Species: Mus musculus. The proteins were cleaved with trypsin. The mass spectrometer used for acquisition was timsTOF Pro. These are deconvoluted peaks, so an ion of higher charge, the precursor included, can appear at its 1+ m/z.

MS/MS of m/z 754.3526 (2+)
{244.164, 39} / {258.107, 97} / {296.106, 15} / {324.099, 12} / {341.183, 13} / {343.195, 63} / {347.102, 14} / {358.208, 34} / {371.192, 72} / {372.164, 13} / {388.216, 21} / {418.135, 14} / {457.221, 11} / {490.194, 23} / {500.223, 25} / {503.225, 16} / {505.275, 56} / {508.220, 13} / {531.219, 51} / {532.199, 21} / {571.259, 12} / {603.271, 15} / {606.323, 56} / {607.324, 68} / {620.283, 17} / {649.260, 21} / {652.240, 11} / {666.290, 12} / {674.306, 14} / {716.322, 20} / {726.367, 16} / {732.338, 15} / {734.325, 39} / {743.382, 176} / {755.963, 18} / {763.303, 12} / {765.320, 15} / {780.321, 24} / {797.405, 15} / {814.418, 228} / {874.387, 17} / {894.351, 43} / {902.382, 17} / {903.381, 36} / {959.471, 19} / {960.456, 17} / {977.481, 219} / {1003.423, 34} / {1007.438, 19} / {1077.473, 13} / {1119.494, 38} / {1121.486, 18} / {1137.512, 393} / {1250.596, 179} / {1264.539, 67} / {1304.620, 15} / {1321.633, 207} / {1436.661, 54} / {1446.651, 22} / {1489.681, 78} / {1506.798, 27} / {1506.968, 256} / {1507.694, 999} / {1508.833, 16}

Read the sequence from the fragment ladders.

For precursor m/z 754.3526 and charge 2+: neutral mass 1506.691 Da.

y ions, from the C-terminus, starting at water plus a proton (19.018):
y2 244.164: +225.146 = possibly K + P (order not shown)
y3 358.208: +114.044 = N
y4 505.275: +147.067 = F
y5 606.323: +101.048 = T
y6 743.382: +137.059 = H
y7 814.418: +71.036 = A
y8 977.481: +163.063 = Y
y9 1137.512: +160.031 = C(+57.02)
y10 1250.596: +113.084 = L/I
y11 1321.633: +71.037 = A
y12 1436.661: +115.028 = D
Subtract the last y ion from the whole peptide (MH+): 71.04 = A

We read the b series from the N-terminus, starting from a proton (1.007):
b? 258.107: +257.100 = possibly A + W, or C(+57.02) + P, or E + Q (order not shown)
b? 371.192: +113.085 = L/I
b? 531.219: +160.027 = C(+57.02)
b? 765.320: +234.101 = possibly A + Y, or F + S, or H + P (order not shown)
b? 902.382: +137.062 = H
b? 1003.423: +101.041 = T
b? 1264.539: +261.116 = possibly F + N (order not shown)
Last b ion to whole peptide (MH+, less water): 225.15 = possibly K + P (order not shown)

Sequence with mass gaps: ADALC(+57.02)YAHTFN<225.146>. Any L could be I.

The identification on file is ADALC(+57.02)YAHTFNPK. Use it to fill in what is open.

- PK: calculated 225.148, observed 225.146
The whole peptide comes to 1506.693 Da, against 1506.691 measured.

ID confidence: 99%
Peak assignments: 1507.694 -> prec, 1137.512 -> y(9), 814.418 -> y(7), 977.481 -> y(8), 1321.633 -> y(11), 1250.596 -> y(10), 743.382 -> y(6), 258.107 -> b(3), 371.192 -> b(4), 1264.539 -> b(11), 343.195 -> a(4), 606.323 -> y(5), 505.275 -> y(4), 1436.661 -> y(12), 531.219 -> b(5), 244.164 -> y(2), 1119.494 -> y(9)-H2O, 358.208 -> y(3), 1003.423 -> b(9), 500.223 -> internal HTFN, 532.199 -> internal C(+57.02)YAH, 959.471 -> y(8)-H2O, 960.456 -> y(8)-NH3, 874.387 -> a(8), 902.382 -> b(8), 503.225 -> a(5), 296.106 -> internal C(+57.02)Y-CO, 765.320 -> b(7), 508.220 -> internal ALC(+57.02)Y, 372.164 -> internal YAH, 341.183 -> y(3)-NH3, 324.099 -> internal C(+57.02)Y, 457.221 -> internal AHTF